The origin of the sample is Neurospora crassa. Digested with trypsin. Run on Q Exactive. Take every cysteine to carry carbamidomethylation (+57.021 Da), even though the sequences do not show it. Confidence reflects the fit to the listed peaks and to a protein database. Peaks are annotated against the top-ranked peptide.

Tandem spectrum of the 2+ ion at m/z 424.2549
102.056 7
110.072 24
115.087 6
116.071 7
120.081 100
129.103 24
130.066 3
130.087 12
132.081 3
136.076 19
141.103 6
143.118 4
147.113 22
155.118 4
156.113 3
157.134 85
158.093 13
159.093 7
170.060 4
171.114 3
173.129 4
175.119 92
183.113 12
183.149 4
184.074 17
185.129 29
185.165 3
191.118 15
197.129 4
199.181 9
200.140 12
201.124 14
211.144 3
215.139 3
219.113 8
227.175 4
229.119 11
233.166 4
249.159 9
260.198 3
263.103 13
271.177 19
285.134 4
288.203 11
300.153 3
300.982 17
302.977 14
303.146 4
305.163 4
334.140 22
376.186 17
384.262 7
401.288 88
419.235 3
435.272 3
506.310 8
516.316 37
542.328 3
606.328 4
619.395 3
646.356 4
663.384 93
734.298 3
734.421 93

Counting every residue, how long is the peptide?
7 residues in total.

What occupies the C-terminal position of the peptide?
The residue is arginine (R).

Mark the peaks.
Imm-F 120.081 | y6 734.421 | y5 663.384 | y1 175.119 | y3 401.288 | a2 157.134 | y4 516.316 | b2 185.129 | int. AFD 334.140 | y2-NH3 271.177 | int. FDL 376.186 | int. AF-CO 191.118 | int. DL-CO 201.124 | int. FD 263.103 | y1-NH3 158.093 | int. DL 229.119 | y2 288.203 | int. LL-CO 199.181 | int. AF 219.113 | y3-NH3 384.262 | y5-NH3 646.356 | int. LL 227.175

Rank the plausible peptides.
IAFDLLR
How sure: fairly confident
Alternatives: LAFDLIR, doubtful
Mass alone cannot separate the I and L versions.

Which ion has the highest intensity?
m/z 120.081, ion Imm-F, the immonium ion of phenylalanine.

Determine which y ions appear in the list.
y1, y2, y3, y4, y5 and y6.

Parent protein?
Uncharacterized protein (NCU00372, Q7RYT7), residues 388 to 394 (not unique: other genes encoding it, 1).